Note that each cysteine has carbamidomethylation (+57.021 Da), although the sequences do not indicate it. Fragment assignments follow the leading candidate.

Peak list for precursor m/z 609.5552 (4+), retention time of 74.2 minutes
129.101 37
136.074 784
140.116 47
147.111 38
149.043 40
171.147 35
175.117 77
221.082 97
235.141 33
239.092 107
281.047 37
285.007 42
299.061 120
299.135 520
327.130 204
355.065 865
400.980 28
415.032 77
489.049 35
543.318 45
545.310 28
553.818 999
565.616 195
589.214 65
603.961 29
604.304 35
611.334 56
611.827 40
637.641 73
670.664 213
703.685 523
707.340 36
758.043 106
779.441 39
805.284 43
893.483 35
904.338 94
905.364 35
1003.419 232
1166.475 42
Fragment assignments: 175.117 y1 | 543.318 y5 | 553.818 y10 2+ | 611.334 y11 2+ | 565.616 y15 3+ | 603.961 y16 3+ | 637.641 y17 3+ | 670.664 y18 3+ | 703.685 y19 3+ | 758.043 y20 3+ | 327.130 b2 | 779.441 y7-NH3 | 893.483 y8-NH3 | 545.310 y10-NH3 2+ | 299.135 a2 | 136.074 imm. Y
Call: YYVVTDSRDDDPVNPRPGTLR
Confidence in the match: 0.99
Competing matches: -
Modifications: none; Precursor mass error: +1.6 ppm; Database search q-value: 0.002; Measured neutral mass: 2434.192 Da

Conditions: Sample conditions: organism: Nicotiana benthamiana. The digesting enzyme was trypsin. The spectra come from Orbitrap Exploris 480, and fragmentation was by HCD.